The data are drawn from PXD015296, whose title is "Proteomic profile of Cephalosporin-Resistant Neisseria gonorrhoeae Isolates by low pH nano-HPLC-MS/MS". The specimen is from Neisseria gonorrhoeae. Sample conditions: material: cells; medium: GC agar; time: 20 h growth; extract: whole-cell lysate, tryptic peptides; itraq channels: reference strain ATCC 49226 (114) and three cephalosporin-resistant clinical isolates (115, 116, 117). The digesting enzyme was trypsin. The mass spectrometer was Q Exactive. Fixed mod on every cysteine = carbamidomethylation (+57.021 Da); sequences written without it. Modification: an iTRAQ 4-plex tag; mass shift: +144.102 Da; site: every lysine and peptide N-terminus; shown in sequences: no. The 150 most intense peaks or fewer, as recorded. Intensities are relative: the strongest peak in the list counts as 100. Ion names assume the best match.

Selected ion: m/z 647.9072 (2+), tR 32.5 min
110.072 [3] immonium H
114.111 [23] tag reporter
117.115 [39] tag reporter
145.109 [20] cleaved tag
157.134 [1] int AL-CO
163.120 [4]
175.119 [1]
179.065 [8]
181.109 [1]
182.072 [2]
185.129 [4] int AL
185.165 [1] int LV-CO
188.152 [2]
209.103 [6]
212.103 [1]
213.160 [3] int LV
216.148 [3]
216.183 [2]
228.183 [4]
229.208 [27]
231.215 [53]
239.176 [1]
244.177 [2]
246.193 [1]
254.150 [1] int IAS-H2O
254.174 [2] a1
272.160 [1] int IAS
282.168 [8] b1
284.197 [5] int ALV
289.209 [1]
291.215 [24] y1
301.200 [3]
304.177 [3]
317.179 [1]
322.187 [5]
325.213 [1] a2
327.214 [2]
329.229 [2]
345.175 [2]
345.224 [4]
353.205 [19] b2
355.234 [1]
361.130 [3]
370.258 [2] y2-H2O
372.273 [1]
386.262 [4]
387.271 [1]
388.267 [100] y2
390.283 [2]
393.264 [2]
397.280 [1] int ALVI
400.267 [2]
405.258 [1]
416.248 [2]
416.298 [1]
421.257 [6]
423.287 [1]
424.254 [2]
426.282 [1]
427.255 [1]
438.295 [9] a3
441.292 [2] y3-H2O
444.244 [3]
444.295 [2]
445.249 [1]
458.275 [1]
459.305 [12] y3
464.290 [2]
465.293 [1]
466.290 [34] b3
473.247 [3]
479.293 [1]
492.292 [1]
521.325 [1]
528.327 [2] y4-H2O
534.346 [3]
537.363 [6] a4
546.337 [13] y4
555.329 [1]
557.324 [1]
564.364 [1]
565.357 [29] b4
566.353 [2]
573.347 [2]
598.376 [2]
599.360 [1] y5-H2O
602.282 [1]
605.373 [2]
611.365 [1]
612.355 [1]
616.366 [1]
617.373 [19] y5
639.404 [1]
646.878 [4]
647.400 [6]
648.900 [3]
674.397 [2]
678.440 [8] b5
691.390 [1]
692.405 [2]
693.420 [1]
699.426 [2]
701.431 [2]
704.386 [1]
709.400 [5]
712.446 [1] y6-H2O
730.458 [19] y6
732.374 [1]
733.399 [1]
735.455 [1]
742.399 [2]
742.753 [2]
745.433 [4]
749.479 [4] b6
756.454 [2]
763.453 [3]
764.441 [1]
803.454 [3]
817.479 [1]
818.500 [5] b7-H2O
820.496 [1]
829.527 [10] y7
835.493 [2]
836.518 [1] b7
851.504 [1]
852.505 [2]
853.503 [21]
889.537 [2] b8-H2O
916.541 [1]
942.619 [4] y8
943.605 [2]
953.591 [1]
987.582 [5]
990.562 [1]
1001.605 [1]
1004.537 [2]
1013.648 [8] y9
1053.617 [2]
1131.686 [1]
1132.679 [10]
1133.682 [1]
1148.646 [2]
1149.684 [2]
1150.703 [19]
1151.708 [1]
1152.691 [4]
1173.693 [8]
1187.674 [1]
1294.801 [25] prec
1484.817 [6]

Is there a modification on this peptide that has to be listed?
No.

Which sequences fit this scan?
HALVIASAPK
Certainty: 0.99